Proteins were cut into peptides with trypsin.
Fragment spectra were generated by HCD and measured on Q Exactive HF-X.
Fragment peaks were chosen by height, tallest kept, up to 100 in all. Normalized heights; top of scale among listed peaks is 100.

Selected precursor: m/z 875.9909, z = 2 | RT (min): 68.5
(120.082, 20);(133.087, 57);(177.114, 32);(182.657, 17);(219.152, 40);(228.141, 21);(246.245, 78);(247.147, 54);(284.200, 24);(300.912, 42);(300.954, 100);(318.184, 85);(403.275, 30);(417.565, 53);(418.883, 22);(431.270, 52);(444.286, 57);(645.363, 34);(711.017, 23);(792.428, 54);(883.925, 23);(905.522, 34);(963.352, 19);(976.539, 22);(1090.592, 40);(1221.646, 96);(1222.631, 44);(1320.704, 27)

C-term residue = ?
Lysine [K].

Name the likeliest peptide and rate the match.
FVALVMNALFGGSPLSK
ID confidence: 99%

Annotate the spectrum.
1221.646 → y12
318.184 → b3
444.286 → y4
792.428 → y8
247.147 → b2
431.270 → b4
219.152 → a2
1090.592 → y11
905.522 → y9
645.363 → y7
403.275 → a4
1320.704 → y13
284.200 → internal VAL
976.539 → y10
120.082 → Imm-F

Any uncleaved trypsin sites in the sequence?
Missed cleavages: none.